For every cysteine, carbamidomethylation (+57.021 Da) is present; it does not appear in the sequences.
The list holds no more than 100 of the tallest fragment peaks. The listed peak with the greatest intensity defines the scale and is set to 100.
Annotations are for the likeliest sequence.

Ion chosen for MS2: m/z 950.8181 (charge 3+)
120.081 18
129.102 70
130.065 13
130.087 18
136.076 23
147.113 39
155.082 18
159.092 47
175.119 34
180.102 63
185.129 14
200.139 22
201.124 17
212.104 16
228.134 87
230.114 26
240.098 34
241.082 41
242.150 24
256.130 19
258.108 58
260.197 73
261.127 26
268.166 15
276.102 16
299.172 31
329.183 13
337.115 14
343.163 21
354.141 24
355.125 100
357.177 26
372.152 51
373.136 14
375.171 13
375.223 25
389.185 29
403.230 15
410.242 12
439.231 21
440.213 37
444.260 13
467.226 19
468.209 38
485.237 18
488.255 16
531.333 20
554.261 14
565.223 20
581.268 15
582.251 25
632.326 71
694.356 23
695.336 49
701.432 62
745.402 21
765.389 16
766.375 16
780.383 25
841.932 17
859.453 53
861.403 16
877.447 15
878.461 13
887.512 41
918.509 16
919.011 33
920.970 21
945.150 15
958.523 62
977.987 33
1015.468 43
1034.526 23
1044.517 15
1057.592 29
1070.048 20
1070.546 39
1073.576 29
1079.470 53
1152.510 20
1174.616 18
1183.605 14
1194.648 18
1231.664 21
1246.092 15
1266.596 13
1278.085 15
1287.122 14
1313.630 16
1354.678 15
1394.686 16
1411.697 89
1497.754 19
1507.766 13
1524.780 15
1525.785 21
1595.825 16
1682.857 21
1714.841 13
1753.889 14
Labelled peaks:
129.102,y1-H2O
130.087,y1-NH3
147.113,y1
185.129,int LA
200.139,int NL-CO
228.134,int NL
230.114,a2
240.098,b2-H2O
241.082,b2-NH3
242.150,int AIG
258.108,b2
260.197,y2
299.172,int NLA
329.183,int SAIG
354.141,b3-H2O
355.125,b3-NH3
357.177,int ENL
372.152,b3
373.136,int GAED
375.223,y3
467.226,b4-H2O
468.209,b4-NH3
485.237,b4
581.268,b5-H2O
582.251,b5-NH3
632.326,y6
694.356,b6-H2O
695.336,b6-NH3
745.402,y7
765.389,b7-H2O
766.375,b7-NH3
841.932,y16++
859.453,y8
877.447,y17++
920.970,y18++
945.150,precursor-NH3+++
958.523,y9
977.987,y19++
1034.526,y20++
1044.517,b20-H2O++
1057.592,y10
1070.048,y21++
1070.546,y21++ iso1
1174.616,y23-H2O++
1183.605,y23++
1194.648,y11
1287.122,b25-H2O++
1354.678,y12
1394.686,y13-NH3
1411.697,y13
1507.766,y14-NH3
1524.780,y14
1525.785,y14 iso1
1595.825,y15
1682.857,y16
1753.889,y17
Proposed sequence: QENLNLALNSASAIGCHVVNIGAEDLK (99%)
Modifications: only the fixed ones | Chemical formula: C120H200N36O42S | Precursor mass error: -0.6 ppm | Matched intensity: 63% | Backbone bonds with an ion: 22 of 26 | Protein's organism: Homo sapiens

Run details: The sample comes from Homo sapiens. Fragmented using HCD.